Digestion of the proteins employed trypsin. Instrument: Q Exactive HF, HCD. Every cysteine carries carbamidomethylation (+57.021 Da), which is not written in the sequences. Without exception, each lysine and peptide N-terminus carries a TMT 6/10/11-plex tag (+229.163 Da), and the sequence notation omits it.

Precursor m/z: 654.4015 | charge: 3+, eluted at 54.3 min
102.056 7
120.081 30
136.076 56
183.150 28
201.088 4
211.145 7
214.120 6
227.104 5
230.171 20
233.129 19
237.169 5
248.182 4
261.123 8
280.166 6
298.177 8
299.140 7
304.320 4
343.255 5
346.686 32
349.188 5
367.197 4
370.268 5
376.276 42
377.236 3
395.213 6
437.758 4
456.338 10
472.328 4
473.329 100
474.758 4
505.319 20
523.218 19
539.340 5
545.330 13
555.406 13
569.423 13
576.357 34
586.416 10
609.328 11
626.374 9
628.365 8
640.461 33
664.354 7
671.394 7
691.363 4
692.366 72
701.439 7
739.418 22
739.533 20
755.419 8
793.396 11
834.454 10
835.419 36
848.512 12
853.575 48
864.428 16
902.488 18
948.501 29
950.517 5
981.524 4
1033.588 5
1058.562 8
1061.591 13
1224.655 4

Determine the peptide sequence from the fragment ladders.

The uncharged mass of the precursor at m/z 654.4015 (3+) is 1960.183 Da.

y ladder, read from the C-terminal end, beginning with water plus a proton (19.018):
y1 376.276: +357.258 = K(+229.16)
y2 473.329: +97.053 = P
y3 586.416: +113.087 = L/I
y4 701.439: +115.023 = D
y5 848.512: +147.073 = F
Intact peptide (MH+) less the final y ion: 1112.68 = residues left unassigned

Reading from the N-terminal end, the b series starts at a proton (1.007):
b1 343.255: +342.248 = L/I with the terminal +229.16
b2 456.338: +113.083 = L/I
b3 569.423: +113.085 = L/I
b4 640.461: +71.038 = A
b5 739.533: +99.072 = V
b6 853.575: +114.042 = N

Given the precursor mass, the b ion at 853.575 and the y ion at 848.512 break bonds that are 260.11 apart: a gap that may be L/I + M(+15.99), or P + Y (this step gives no order)

These singly charged ions give only part of the sequence: LLLAVN[gap 260.11]FDLPK. L stands for leucine or isoleucine, which have the same mass.

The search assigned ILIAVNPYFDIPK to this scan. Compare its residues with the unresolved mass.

Gap 260.11 -> PY (260.116)
Whole peptide: calculated 1960.180 Da, measured 1960.183.

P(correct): 99%
Assigned peaks: {"473.33": "y2", "136.08": "imm. Y", "853.58": "b6", "376.28": "y1", "640.46": "b4", "120.08": "imm. F", "230.17": "intact tag", "739.53": "b5", "523.22": "internal-PYFD", "569.42": "b3", "848.51": "y5", "586.42": "y3", "456.34": "b2", "701.44": "y4", "343.26": "b1", "237.17": "y2²⁺"}